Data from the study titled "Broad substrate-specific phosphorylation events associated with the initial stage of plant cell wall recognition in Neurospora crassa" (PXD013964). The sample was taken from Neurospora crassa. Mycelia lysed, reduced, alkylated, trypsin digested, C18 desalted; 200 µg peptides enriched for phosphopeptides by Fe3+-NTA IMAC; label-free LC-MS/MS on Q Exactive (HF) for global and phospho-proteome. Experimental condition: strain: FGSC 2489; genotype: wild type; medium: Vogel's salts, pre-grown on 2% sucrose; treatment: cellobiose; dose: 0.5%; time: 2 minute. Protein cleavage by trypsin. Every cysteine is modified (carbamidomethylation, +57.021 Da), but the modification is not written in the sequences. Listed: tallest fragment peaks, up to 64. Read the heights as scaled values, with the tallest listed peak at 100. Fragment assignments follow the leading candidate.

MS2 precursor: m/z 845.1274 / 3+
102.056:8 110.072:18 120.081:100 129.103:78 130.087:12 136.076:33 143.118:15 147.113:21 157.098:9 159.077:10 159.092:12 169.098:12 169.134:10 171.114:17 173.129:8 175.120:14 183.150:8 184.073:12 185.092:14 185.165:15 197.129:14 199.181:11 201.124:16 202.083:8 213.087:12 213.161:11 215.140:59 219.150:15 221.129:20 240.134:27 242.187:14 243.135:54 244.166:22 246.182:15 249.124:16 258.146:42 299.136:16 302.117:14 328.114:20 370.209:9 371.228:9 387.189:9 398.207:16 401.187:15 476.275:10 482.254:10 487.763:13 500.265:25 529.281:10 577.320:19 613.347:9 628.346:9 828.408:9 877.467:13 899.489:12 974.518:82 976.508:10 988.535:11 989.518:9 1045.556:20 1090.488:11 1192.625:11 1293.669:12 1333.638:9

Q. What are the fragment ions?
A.
147.113 → y1 +K
246.182 → y2 +V
476.275 → y4 +TE
577.320 → y5 +T
877.467 → y8 +SNV
974.518 → y9 +P
487.763 → y9++
1045.556 → y10 +A
1192.625 → y11 +F
1293.669 → y12 +T
243.135 → b2 +IE
371.228 → b7++
129.103 → y1-H2O
130.087 → y1-NH3
215.140 → a2
157.098 → int(GV)
159.077 → int(TG)
169.098 → int(AP)
173.129 → int(VT-CO)
184.073 → int(SN-H2O)
185.092 → int(PS)
185.165 → int(VL-CO)
201.124 → int(VT)
202.083 → int(SN)
213.161 → int(VL)
221.129 → int(TF-CO)
240.134 → int(TGV-H2O)
242.187 → int(LK)
249.124 → int(TF)
258.146 → int(TGV)
299.136 → int(PSN)
302.117 → int(PGM[+15.9949])
387.189 → int(ETGV)
398.207 → int(PSNV)
401.187 → int(PGM[+15.9949]V)
102.056 → immonium E
120.081 → immonium F

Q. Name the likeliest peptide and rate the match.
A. IETGVLKPGM[+15.9949]VVTFAPSNVTTEVK
Confidence in the match: 99%

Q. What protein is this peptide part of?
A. Elongation factor 1-alpha (tef-1, Q01372), residues 266 to 289.

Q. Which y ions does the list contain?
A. y1, y2, y4, y5, y8, y9, y10, y11 and y12.

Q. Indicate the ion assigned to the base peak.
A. The identity of the m/z 120.081 peak is immonium F: the immonium ion of phenylalanine.

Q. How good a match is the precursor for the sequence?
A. We calculate m/z 845.1243, so the error is +3.7 ppm.